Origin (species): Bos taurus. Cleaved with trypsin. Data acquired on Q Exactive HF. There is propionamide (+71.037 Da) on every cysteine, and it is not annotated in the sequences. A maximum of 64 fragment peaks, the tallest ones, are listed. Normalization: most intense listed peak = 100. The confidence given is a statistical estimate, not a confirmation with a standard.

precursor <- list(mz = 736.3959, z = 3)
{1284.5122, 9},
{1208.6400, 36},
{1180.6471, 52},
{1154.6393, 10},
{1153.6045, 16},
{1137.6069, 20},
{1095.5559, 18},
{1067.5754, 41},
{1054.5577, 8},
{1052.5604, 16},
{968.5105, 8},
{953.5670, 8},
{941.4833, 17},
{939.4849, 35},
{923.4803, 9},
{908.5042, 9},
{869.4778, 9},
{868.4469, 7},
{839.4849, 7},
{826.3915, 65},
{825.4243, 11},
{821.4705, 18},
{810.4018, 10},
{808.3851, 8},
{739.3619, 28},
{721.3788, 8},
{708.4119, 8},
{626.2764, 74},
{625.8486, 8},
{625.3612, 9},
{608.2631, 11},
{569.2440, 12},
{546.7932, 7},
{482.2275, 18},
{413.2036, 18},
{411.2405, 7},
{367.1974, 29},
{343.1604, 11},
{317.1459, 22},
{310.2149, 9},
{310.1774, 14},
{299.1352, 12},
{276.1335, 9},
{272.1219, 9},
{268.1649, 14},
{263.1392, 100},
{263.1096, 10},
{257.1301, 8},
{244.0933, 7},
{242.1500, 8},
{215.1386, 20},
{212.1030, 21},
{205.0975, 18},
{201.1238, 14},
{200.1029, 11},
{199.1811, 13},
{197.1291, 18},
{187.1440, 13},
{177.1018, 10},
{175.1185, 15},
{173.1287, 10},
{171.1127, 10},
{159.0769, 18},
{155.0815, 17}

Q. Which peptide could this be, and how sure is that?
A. ASASPSLDVLITLLSLGSN(+0.98)GYK [near certain, 99%]

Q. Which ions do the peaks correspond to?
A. {"310.18": "y2 +YK", "367.20": "y3 +G", "482.23": "y4 +N(+0.98)", "626.28": "y6 +GS", "739.36": "y7 +L", "826.39": "y8 +S", "939.48": "y9 +L", "1052.56": "y10 +L", "1153.60": "y11 +T", "159.08": "b2 +AS", "317.15": "b4 +AS", "941.48": "b10", "1054.56": "b11 +I", "608.26": "y6-H2O", "808.39": "y8-H2O", "212.10": "b3-H2O", "299.14": "b4-H2O", "810.40": "b9-H2O", "923.48": "b10-H2O", "1137.61": "b12-H2O", "171.11": "internal LG", "173.13": "internal SL-CO", "187.14": "internal IT-CO", "197.13": "internal IT-H2O", "201.12": "internal SL", "215.14": "internal IT", "272.12": "internal SPS", "343.16": "internal SASP", "413.20": "internal PSLD"}

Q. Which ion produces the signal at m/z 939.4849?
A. m/z 939.4849 is identified as y9, representing the last 9 residues (LSLGSNGYK), charge 1+.

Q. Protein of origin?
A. O-phosphoseryl-tRNA(Sec) selenium transferase (SEPSECS, E1BPY3), residues 396 to 417.

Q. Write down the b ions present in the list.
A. b2, b4, b10 and b11.

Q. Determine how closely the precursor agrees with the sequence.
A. The m/z should be 736.3984 in theory, so the error is -3.4 ppm.